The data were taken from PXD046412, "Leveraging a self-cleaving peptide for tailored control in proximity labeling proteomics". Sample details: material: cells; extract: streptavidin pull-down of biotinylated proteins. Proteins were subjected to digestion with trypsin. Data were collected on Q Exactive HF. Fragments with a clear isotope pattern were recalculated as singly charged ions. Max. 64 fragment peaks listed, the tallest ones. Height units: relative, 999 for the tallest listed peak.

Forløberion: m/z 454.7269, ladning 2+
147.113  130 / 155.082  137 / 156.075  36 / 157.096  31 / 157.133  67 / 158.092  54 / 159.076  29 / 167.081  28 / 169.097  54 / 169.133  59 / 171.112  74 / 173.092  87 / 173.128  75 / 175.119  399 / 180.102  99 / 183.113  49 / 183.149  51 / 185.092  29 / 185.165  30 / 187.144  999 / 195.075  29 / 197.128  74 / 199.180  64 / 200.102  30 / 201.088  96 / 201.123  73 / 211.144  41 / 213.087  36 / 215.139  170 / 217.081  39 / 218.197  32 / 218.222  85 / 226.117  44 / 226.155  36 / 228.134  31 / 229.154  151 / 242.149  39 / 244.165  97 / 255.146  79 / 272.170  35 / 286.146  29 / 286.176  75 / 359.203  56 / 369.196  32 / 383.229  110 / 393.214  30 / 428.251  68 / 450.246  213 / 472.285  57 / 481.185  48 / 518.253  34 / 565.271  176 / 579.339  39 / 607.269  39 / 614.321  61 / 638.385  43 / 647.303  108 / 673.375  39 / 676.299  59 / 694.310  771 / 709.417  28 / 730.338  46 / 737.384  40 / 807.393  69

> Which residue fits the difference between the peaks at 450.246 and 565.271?
Peak-to-peak difference 115.025; matches aspartate (D), residue mass 115.027.

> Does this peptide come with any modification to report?
No, nothing to report.

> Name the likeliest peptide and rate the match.
TLEDFQR
Confidence: confident
Other candidates: none in contention

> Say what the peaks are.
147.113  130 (n/a) / 155.082  137 (n/a) / 156.075  36 (n/a) / 157.096  31 (n/a) / 157.133  67 (n/a) / 158.092  54 (y1-NH3) / 159.076  29 (n/a) / 167.081  28 (n/a) / 169.097  54 (n/a) / 169.133  59 (n/a) / 171.112  74 (n/a) / 173.092  87 (n/a) / 173.128  75 (n/a) / 175.119  399 (y1) / 180.102  99 (n/a) / 183.113  49 (n/a) / 183.149  51 (n/a) / 185.092  29 (n/a) / 185.165  30 (n/a) / 187.144  999 (a2) / 195.075  29 (n/a) / 197.128  74 (b2-H2O) / 199.180  64 (n/a) / 200.102  30 (n/a) / 201.088  96 (n/a) / 201.123  73 (n/a) / 211.144  41 (n/a) / 213.087  36 (n/a) / 215.139  170 (b2) / 217.081  39 (n/a) / 218.197  32 (n/a) / 218.222  85 (n/a) / 226.117  44 (n/a) / 226.155  36 (n/a) / 228.134  31 (n/a) / 229.154  151 (n/a) / 242.149  39 (n/a) / 244.165  97 (n/a) / 255.146  79 (n/a) / 272.170  35 (n/a) / 286.146  29 (y2-NH3) / 286.176  75 (n/a) / 359.203  56 (n/a) / 369.196  32 (n/a) / 383.229  110 (n/a) / 393.214  30 (n/a) / 428.251  68 (n/a) / 450.246  213 (y3) / 472.285  57 (n/a) / 481.185  48 (n/a) / 518.253  34 (n/a) / 565.271  176 (y4) / 579.339  39 (n/a) / 607.269  39 (n/a) / 614.321  61 (n/a) / 638.385  43 (n/a) / 647.303  108 (n/a) / 673.375  39 (n/a) / 676.299  59 (y5-H2O) / 694.310  771 (y5) / 709.417  28 (n/a) / 730.338  46 (n/a) / 737.384  40 (n/a) / 807.393  69 (y6)

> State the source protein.
3-hydroxyacyl-CoA dehydrogenase type-2 (HSD17B10, Q99714), residues 110 to 116 (not unique: other genes encoding it, 1).

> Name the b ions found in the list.
b2.

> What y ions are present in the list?
y1, y3, y4, y5 and y6.